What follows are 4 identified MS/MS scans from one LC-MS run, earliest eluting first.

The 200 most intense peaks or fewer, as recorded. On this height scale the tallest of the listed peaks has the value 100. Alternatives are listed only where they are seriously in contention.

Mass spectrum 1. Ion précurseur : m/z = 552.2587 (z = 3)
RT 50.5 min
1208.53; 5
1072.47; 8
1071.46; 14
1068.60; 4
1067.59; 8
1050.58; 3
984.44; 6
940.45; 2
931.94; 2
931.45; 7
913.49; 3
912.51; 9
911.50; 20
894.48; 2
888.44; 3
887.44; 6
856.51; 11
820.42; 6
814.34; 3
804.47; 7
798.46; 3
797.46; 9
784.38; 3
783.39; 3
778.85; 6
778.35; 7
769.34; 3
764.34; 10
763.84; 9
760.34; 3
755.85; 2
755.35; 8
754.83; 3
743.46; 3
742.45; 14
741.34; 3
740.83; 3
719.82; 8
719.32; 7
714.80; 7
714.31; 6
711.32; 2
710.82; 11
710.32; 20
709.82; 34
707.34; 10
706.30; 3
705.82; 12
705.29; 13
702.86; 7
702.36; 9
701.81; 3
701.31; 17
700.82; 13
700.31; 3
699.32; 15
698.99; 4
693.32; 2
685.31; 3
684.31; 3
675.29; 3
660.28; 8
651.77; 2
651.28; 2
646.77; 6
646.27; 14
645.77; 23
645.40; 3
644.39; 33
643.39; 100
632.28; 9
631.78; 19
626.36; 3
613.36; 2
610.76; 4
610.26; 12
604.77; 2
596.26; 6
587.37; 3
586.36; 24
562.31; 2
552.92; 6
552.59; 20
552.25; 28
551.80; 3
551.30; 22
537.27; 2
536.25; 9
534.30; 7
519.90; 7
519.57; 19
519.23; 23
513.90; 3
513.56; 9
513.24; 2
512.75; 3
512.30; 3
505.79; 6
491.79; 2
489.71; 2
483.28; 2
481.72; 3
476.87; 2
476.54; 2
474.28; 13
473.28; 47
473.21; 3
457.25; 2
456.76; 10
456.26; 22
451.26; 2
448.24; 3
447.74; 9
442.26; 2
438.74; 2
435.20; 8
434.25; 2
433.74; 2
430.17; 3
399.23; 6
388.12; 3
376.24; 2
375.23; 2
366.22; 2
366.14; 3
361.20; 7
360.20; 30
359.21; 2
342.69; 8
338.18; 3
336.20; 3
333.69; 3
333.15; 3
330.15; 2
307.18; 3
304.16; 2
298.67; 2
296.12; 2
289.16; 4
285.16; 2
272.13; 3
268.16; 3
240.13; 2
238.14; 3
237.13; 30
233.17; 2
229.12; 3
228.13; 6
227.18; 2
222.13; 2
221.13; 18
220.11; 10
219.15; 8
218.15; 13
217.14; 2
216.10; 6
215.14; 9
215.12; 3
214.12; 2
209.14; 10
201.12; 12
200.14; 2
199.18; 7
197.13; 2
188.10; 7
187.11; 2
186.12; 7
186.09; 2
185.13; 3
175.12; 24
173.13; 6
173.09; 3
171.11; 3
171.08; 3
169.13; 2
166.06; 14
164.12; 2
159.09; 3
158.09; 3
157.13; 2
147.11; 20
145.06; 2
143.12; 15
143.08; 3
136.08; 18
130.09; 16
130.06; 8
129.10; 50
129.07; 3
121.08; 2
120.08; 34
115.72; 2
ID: VHVNQDQFVNAFAK with a calcium ion in place of two protons (+37.947 Da); the site is not settled 90%
Peaks accounted for: 120.08 -> imm. F, 121.08 -> imm. F 13C, 129.10 -> y1-18, 130.09 -> y1-17, 147.11 -> y1, 200.14 -> y2-18, 201.12 -> y2-17, 209.14 -> a2, 218.15 -> y2, 237.13 -> b2, 238.14 -> b2 13C, 333.15 -> int. NAF, 336.20 -> b3, 366.14 -> b6^2+, 430.17 -> b7^2+, 519.23 -> y13^3+, 519.57 -> y13^3+ 13C, 519.90 -> y13^3+ 13C2, 610.26 -> b10^2+, 610.76 -> b10^2+ 13C, 645.77 -> b11^2+, 646.27 -> b11^2+ 13C, 646.77 -> b11^2+ 13C2, 651.28 -> y11-18^2+, 651.77 -> y11-17^2+, 660.28 -> y11^2+, 700.82 -> y12-18^2+, 701.31 -> y12-17^2+, 701.81 -> y12-17^2+ 13C, 709.82 -> y12^2+, 710.32 -> y12^2+ 13C, 710.82 -> y12^2+ 13C2, 711.32 -> y12^2+ 13C3, 719.32 -> b12^2+, 719.82 -> b12^2+ 13C, 754.83 -> b13^2+, 769.34 -> y13-18^2+, 778.35 -> y13^2+, 778.85 -> y13^2+ 13C

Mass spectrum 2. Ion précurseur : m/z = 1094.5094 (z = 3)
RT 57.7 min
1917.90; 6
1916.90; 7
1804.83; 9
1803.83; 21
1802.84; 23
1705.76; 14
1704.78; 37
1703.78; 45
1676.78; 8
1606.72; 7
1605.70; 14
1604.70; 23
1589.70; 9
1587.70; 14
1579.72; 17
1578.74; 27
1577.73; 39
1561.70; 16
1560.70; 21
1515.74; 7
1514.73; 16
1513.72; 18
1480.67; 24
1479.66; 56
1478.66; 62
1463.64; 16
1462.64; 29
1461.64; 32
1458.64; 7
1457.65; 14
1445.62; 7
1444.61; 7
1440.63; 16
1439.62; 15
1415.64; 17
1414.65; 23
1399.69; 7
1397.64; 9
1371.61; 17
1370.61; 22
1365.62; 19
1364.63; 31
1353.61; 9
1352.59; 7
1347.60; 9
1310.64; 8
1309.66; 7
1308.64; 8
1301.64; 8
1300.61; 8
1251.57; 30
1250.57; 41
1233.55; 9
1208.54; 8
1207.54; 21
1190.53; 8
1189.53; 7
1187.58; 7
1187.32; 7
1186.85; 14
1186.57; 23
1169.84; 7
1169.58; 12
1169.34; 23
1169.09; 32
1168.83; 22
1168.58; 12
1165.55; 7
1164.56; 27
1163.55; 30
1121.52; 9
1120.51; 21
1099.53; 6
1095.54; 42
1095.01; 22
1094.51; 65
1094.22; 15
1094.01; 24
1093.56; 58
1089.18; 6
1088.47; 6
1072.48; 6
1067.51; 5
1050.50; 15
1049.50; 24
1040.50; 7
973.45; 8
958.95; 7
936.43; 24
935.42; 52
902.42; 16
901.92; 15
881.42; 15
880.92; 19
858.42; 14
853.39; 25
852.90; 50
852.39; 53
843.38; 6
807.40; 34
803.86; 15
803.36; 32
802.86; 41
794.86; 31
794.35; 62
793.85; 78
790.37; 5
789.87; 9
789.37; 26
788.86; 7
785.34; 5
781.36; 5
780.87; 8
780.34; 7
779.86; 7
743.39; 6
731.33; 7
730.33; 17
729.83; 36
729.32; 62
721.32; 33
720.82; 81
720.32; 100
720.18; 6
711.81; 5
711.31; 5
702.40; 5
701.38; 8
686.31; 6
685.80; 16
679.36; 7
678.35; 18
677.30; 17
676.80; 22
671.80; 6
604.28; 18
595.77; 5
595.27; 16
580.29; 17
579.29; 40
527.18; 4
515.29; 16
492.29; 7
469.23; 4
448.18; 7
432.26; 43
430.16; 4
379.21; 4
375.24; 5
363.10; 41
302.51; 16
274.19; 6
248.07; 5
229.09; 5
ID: LQHLNHDDFSYSFVVNNSNNQEVM[Oxidation]GTVR picked at isotope +1 99%
Peaks accounted for: 229.09 -> int. NN, 274.19 -> y2, 375.24 -> y3, 379.21 -> b3, 430.16 -> int. NNSN, 432.26 -> y4, 492.29 -> b4, 515.29 -> y5-64, 579.29 -> y5, 580.29 -> y5 13C, 595.27 -> b10-18^2+, 595.77 -> b10-18^2+ 13C, 604.28 -> b10^2+, 676.80 -> b11-18^2+, 677.30 -> b11-18^2+ 13C, 678.35 -> y6, 679.36 -> y6 13C, 685.80 -> b11^2+, 686.31 -> b11^2+ 13C, 720.32 -> b12-18^2+, 720.82 -> b12-18^2+ 13C, 721.32 -> b12-18^2+ 13C2, 729.32 -> b12^2+, 729.83 -> b12^2+ 13C, 730.33 -> b12^2+ 13C2, 743.39 -> b6, 780.87 -> y14-17^2+, 781.36 -> y14-17^2+ 13C, 789.37 -> y14^2+, 789.87 -> y14^2+ 13C, 790.37 -> y14^2+ 13C2, 793.85 -> b13-18^2+, 794.35 -> b13-18^2+ 13C, 794.86 -> b13-18^2+ 13C2, 802.86 -> b13^2+, 803.36 -> b13^2+ 13C, 803.86 -> b13^2+ 13C2, 807.40 -> y7, 843.38 -> b14-18^2+, 852.39 -> b14^2+, 852.90 -> b14^2+ 13C, 853.39 -> b14^2+ 13C2, 858.42 -> b7, 901.92 -> b15^2+, 902.42 -> b15^2+ 13C, 958.95 -> b16^2+, 973.45 -> b8, 1049.50 -> y9, 1050.50 -> y9 13C, 1072.48 -> y19-17^2+, 1120.51 -> b9, 1121.52 -> b9 13C, 1163.55 -> y10, 1186.57 -> y11-64, 1187.58 -> y11-64 13C, 1189.53 -> b10-18, 1190.53 -> b10-17, 1207.54 -> b10, 1208.54 -> b10 13C, 1233.55 -> y11-17, 1250.57 -> y11, 1251.57 -> y11 13C, 1347.60 -> y12-17, 1352.59 -> b11-18, 1353.61 -> b11-17, 1364.63 -> y12, 1370.61 -> b11, 1371.61 -> b11 13C, 1439.62 -> b12-18, 1440.63 -> b12-17, 1444.61 -> b25-18^2+, 1457.65 -> b12, 1461.64 -> y13-17, 1462.64 -> y13-17 13C, 1463.64 -> y13-17 13C2, 1478.66 -> y13, 1479.66 -> y13 13C, 1480.67 -> y13 13C2, 1513.72 -> y14-64, 1514.73 -> y14-64 13C, 1515.74 -> y14-64 13C2, 1560.70 -> y14-17, 1561.70 -> y14-17 13C, 1577.73 -> y14, 1578.74 -> y14 13C, 1587.70 -> b13-17, 1604.70 -> b13, 1605.70 -> b13 13C, 1606.72 -> b13 13C2, 1676.78 -> y15, 1703.78 -> b14, 1704.78 -> b14 13C, 1802.84 -> b15, 1803.83 -> b15 13C, 1804.83 -> b15 13C2, 1916.90 -> b16, 1917.90 -> b16 13C

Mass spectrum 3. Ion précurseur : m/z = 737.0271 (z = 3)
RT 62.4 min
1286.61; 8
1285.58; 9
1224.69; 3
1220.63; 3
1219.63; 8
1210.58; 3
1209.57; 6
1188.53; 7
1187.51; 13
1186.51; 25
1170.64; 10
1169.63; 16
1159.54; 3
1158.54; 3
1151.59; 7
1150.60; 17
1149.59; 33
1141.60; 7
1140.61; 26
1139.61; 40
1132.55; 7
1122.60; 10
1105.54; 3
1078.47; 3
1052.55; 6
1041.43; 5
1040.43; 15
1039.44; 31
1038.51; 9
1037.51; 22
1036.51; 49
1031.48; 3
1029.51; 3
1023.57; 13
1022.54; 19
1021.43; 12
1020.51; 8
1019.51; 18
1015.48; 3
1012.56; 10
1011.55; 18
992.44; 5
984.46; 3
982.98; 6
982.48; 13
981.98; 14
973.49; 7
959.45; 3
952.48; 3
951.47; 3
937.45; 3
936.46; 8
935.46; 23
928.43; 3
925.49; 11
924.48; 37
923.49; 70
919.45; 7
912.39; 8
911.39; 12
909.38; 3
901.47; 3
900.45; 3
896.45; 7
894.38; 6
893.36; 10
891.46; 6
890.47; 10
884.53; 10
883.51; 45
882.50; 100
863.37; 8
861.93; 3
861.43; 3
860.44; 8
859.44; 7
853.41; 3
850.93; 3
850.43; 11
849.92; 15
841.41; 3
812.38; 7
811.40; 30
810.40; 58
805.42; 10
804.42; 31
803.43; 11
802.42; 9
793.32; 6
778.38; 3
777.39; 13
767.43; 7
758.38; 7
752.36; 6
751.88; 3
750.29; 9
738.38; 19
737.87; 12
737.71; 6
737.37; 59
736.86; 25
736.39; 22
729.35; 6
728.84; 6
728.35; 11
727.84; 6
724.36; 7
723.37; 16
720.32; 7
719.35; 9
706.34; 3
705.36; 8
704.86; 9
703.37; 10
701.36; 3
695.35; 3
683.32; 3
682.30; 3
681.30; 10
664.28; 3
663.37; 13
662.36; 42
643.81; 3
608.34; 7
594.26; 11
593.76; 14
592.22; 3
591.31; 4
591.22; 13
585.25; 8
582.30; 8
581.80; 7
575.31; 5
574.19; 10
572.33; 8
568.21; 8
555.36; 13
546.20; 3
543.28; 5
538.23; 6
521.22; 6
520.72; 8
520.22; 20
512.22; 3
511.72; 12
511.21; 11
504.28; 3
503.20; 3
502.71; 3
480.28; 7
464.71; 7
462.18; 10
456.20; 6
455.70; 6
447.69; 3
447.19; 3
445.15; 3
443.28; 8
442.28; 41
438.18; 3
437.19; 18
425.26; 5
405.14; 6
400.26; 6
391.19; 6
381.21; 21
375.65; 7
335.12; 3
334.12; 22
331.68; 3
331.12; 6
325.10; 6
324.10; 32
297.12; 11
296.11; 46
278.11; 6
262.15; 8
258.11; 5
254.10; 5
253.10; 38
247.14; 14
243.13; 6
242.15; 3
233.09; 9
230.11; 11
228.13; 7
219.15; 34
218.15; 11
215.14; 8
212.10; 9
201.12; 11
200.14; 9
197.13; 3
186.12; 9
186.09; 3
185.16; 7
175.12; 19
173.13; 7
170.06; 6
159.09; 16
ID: NNSHDLETQFVLSDQVYAK picked at isotope +1 99%
Peaks accounted for: 200.14 -> y2-18, 201.12 -> y2-17, 218.15 -> y2, 331.12 -> int. SDQ, 381.21 -> y3, 447.19 -> b8-18^2+, 447.69 -> b8-18^2+ 13C, 456.20 -> b8^2+, 480.28 -> y4, 511.21 -> b9-18^2+, 511.72 -> b9-17^2+, 512.22 -> b9-17^2+ 13C, 520.22 -> b9^2+, 520.72 -> b9^2+ 13C, 521.22 -> b9^2+ 13C2, 568.21 -> b5, 585.25 -> b10-17^2+, 591.31 -> y5-17, 593.76 -> b10^2+, 594.26 -> b10^2+ 13C, 608.34 -> y5, 664.28 -> b6-17, 681.30 -> b6, 682.30 -> b6 13C, 706.34 -> y6-17, 723.37 -> y6, 793.32 -> b7-17, 810.40 -> y7, 811.40 -> y7 13C, 893.36 -> b8-18, 911.39 -> b8, 912.39 -> b8 13C, 923.49 -> y8, 924.48 -> y8 13C, 925.49 -> y8 13C2, 981.98 -> y17-17^2+, 982.48 -> y17-17^2+ 13C, 982.98 -> y17-17^2+ 13C2, 1021.43 -> b9-18, 1022.54 -> y9, 1031.48 -> b18^2+, 1039.44 -> b9, 1169.63 -> y10, 1170.64 -> y10 13C, 1186.51 -> b10, 1187.51 -> b10 13C, 1188.53 -> b10 13C2, 1285.58 -> b11

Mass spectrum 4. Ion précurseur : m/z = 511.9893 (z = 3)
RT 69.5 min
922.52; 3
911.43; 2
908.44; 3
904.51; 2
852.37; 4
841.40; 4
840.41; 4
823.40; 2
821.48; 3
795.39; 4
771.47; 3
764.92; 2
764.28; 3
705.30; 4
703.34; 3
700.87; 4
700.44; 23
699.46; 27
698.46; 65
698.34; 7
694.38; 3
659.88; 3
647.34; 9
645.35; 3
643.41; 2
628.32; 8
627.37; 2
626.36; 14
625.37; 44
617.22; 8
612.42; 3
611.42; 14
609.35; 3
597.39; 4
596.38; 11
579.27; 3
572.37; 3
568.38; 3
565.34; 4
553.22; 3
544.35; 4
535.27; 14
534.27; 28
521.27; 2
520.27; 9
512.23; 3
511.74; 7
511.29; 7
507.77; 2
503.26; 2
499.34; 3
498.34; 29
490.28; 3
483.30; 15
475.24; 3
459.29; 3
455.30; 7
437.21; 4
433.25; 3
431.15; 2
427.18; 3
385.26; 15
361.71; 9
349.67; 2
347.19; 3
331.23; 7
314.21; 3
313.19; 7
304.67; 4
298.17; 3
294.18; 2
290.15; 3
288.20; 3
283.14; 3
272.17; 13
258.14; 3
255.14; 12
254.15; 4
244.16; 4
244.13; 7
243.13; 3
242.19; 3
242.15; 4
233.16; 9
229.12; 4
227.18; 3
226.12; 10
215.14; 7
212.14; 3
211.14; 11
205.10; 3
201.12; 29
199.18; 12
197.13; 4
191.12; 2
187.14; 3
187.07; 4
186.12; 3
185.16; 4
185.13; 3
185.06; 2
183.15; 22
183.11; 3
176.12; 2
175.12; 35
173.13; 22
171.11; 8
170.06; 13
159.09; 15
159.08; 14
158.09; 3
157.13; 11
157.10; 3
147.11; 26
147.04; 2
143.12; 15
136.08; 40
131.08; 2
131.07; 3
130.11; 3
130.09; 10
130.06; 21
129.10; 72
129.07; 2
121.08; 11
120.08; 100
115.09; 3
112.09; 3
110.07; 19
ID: ASLKPQPLSLILPR picked at isotope +1 99%
Peaks accounted for: 112.09 -> imm. R-17, 131.08 -> a2, 158.09 -> y1-17, 159.08 -> b2, 175.12 -> y1, 176.12 -> y1 13C, 244.16 -> a3, 254.15 -> b3-18, 255.14 -> y2-17, 272.17 -> y2, 298.17 -> int. PLS, 304.67 -> b6-17^2+, 313.19 -> b6^2+, 314.21 -> int. LSL, 361.71 -> b7^2+, 385.26 -> y3, 498.34 -> y4, 499.34 -> y4 13C, 611.42 -> y5, 612.42 -> y5 13C, 625.37 -> b6, 626.36 -> b6 13C, 627.37 -> b6 13C2, 698.46 -> y6, 699.46 -> y6 13C

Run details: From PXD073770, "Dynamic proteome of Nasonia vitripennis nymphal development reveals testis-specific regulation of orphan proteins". The sample under study is from Nasonia vitripennis. The sample was digested using trypsin. Acquisition instrument: Q Exactive HF.